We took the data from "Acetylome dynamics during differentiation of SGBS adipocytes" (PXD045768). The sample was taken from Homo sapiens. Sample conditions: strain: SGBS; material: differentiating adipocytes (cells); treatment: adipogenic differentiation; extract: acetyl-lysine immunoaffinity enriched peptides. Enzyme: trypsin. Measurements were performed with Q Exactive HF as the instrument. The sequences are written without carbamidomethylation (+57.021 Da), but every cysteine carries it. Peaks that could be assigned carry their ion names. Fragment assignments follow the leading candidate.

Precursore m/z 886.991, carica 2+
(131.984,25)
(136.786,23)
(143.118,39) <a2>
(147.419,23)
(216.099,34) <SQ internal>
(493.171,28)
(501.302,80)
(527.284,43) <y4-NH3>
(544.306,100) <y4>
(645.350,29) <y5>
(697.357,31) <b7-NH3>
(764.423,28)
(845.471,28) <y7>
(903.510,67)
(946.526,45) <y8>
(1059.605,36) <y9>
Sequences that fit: {"GISQTNLITTVTPEK(+43.01)K": 0.35}
Measured neutral mass: 1771.967 Da